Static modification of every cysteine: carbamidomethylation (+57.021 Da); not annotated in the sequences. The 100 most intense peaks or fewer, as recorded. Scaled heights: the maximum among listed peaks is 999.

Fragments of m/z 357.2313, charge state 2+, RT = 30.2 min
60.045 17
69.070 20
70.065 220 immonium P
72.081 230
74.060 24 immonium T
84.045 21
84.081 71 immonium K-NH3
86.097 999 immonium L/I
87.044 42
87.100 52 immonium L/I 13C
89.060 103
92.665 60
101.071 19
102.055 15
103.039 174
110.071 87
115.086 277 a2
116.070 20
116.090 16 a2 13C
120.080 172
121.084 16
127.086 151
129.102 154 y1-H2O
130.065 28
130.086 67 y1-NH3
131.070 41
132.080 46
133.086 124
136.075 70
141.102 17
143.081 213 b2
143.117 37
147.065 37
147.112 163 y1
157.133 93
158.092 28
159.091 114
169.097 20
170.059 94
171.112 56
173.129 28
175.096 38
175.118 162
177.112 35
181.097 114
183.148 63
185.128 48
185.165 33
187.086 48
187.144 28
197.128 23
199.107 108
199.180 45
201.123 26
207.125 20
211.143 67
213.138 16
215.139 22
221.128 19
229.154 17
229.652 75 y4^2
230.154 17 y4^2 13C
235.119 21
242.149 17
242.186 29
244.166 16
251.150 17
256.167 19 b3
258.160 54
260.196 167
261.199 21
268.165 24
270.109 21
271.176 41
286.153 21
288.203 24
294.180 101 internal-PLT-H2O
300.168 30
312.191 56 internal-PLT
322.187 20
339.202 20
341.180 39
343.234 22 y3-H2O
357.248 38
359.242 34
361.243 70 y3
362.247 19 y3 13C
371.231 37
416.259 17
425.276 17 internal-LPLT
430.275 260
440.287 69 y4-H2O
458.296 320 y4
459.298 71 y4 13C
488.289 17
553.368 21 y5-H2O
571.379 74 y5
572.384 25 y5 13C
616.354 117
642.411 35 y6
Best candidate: AALPLTK
Confidence in the match: 90%
Also possible: AALPTLK 10%
These differ by one swap of neighbours.
Mass error: -0.4 ppm | Matched intensity: 45% | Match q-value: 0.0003 | Protein match: Single-minded homolog 1 (SIM1, P81133) | Residues: 494-500 | Protein's organism: Homo sapiens

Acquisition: Sampled organism(s): Homo sapiens. Conditions of this sample: material: saliva. Digestion: trypsin. Measured on Q Exactive (HCD).